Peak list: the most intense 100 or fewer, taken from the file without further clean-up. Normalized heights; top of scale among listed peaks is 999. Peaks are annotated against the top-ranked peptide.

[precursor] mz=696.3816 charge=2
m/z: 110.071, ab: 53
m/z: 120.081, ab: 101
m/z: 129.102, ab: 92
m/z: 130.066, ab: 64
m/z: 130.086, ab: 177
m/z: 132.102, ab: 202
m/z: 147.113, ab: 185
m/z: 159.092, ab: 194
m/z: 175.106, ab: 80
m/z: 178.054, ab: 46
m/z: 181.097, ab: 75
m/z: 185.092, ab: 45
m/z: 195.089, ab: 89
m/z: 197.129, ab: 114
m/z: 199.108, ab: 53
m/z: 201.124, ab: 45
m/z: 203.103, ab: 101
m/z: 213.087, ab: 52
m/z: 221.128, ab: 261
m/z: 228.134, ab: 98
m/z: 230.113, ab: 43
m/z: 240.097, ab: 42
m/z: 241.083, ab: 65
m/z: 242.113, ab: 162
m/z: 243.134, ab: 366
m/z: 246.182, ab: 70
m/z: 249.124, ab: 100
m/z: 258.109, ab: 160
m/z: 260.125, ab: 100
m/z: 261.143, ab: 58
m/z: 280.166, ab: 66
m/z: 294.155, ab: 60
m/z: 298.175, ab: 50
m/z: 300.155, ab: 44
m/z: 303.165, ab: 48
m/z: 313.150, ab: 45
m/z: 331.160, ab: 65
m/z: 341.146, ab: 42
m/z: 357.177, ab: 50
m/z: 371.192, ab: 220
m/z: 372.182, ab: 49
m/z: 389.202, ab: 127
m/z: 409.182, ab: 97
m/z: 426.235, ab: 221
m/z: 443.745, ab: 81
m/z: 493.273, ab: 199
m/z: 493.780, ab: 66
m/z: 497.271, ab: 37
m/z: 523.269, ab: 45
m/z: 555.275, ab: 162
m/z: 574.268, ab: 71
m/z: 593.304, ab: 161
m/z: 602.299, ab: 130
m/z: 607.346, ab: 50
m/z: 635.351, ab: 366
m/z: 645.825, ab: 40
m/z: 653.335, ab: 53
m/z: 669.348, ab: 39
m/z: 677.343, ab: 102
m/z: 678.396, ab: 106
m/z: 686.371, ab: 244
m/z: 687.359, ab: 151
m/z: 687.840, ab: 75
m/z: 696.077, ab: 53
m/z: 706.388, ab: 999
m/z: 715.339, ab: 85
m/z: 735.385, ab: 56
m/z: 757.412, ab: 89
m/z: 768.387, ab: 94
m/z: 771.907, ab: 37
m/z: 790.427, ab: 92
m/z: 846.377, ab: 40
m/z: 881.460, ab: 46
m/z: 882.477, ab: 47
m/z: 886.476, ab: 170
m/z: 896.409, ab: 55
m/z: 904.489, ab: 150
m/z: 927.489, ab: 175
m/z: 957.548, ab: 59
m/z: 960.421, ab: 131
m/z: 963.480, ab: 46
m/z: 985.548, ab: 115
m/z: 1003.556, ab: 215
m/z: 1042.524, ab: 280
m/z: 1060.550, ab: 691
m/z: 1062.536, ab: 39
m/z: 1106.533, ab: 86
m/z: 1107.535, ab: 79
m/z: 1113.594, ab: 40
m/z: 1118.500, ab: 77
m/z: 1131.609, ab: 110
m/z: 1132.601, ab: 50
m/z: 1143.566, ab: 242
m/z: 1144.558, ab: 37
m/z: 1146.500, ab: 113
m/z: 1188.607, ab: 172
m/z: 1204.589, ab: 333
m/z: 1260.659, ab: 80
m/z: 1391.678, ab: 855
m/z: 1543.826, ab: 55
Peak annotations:
y1 +L	132.102
y2 +E	261.143
y3 +Q	389.202
y6 +PTV	686.371
y7 +A	757.412
b2 +GH	195.089
b3 +V	294.155
b4 +D	409.182
b6 +IL	635.351
b7 +A	706.388
b9 +PT	904.489
b10 +V	1003.556
b11 +Q	1131.609
b12 +E	1260.659
y2-H2O	243.134
y3-H2O	371.192
y6-NH3	669.348
b9-H2O	886.476
b9-H2O^2+	443.745
b10-H2O	985.548
b10-H2O^2+	493.273
b11-H2O	1113.594
a7	678.396
internal PTV-H2O	280.166
internal PTV	298.175
internal VQE	357.177
internal PTVQ	426.235
internal PTVQE	555.275
H immonium	110.071
Candidate: GHVDILAPTVQEL
Est. probability: 99%
Chemical formula: C62H102N16O20; Error: +2.2 ppm; Bonds covered: 9 of 12; Protein's organism: Homo sapiens; Measured neutral mass: 1390.749 Da; Termini: one end was not made by the enzyme

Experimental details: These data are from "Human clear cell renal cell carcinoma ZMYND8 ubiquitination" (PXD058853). The sample comes from Homo sapiens. The study asks how the ubiquitin ligase adaptor SPOP modifies ZMYND8 in clear cell renal cell carcinoma and drives mTOR inhibitor resistance. For this dataset, tagged ZMYND8 was co-expressed with ubiquitin and SPOP in 293T cells and immunopurified (anti-HA or anti-Flag) to map ubiquitination sites. Proteins were subjected to digestion with trypsin. Spectra from LTQ Orbitrap Elite. Fragment peaks have been charge-reduced to 1+ wherever their charge could be determined.